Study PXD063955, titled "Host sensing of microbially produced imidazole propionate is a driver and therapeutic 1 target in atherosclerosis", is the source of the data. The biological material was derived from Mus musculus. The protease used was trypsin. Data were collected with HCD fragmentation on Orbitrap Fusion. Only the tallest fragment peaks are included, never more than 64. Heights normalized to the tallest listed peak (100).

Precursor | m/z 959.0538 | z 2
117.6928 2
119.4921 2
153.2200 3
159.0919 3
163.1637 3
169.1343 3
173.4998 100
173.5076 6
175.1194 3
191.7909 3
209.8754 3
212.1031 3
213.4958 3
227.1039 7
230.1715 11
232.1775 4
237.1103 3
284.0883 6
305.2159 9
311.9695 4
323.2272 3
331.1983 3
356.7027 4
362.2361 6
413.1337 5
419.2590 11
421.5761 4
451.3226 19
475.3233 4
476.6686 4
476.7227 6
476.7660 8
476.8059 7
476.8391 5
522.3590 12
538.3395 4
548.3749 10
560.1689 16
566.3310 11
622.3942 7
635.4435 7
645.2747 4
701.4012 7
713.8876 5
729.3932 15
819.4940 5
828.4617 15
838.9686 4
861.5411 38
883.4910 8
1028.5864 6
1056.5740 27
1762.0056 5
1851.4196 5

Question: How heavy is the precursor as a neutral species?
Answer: 1916.093 Da. Working: subtract the proton mass 1.00728 from the m/z, then multiply by 2.

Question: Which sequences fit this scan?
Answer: (tmtpro)-NFYVEVPELAK(tmtpro)
Certainty: 0.99
Other contenders: none close

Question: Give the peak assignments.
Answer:
- 305.2159: tag ion
- 419.2590: b1
- 451.3226: y1
- 522.3590: y2
- 566.3310: b2
- 635.4435: y3
- 701.4012: a3
- 729.3932: b3
- 828.4617: b4
- 861.5411: y5
- 1056.5740: b6